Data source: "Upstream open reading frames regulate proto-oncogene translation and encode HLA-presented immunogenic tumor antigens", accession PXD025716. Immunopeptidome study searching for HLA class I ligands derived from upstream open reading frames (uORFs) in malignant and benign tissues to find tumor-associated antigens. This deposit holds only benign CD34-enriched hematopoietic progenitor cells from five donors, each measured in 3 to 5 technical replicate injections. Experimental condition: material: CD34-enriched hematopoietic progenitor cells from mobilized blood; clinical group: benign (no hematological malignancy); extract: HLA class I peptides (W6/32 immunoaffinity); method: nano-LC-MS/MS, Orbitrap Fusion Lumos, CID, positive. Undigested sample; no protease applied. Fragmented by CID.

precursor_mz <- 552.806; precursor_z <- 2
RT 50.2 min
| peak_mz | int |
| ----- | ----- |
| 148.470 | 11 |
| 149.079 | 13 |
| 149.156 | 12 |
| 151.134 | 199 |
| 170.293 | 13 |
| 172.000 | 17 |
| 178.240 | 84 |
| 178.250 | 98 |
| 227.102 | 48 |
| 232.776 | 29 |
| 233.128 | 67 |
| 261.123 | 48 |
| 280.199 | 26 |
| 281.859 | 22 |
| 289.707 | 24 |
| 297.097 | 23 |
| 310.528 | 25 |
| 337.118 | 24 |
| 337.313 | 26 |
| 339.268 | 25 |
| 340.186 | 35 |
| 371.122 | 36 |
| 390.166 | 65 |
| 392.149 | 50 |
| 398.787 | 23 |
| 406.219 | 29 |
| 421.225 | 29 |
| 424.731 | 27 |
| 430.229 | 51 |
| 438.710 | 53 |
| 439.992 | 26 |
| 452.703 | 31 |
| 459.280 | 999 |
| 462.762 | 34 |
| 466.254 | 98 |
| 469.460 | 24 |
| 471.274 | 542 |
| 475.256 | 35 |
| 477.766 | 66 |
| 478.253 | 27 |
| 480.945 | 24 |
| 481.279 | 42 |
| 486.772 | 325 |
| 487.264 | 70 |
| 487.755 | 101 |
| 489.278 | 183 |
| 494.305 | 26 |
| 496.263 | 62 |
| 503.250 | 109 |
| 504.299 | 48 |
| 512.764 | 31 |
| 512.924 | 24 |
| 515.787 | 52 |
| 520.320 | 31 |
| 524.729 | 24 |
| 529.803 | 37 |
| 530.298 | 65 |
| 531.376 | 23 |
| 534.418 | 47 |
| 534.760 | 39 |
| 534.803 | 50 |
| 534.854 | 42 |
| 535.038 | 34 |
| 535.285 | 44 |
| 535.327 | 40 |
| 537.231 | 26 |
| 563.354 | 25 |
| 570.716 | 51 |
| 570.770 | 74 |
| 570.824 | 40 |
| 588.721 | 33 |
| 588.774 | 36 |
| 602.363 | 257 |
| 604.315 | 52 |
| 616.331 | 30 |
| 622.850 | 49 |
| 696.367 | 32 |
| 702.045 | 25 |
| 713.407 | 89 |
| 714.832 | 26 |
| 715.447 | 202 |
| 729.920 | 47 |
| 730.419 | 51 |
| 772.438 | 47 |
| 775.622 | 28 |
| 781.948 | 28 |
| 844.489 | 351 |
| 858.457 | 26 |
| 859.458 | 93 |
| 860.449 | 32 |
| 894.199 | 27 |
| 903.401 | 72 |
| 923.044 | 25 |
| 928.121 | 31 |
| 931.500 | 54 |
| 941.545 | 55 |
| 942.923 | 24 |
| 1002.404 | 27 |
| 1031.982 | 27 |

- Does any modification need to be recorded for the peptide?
  Modifications to report: none.

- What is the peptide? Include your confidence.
  YPEILRSNL
Conf.: firm, 99%

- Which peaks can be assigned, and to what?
  233.128: a2+
261.123: b2+
340.186: internal-PEI
390.166: b3+
462.762: y8-NH3++
471.274: y8++
475.256: a4+
478.253: b8-H2O++
489.278: y4+
503.250: b4+
602.363: y5+
616.331: b5+
715.447: y6+
772.438: b6+
844.489: y7+
941.545: y8+

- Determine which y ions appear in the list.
  y4, y5, y6, y7 and y8.

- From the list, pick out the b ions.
  b2, b3, b4, b5 and b6.

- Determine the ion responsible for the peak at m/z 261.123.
  The m/z 261.123 peak is b2+, meaning the first 2 residues (YP), charge 1+.

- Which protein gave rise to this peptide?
  ATP-dependent RNA helicase DHX15 (DHX15, O43143), residues 499 to 507.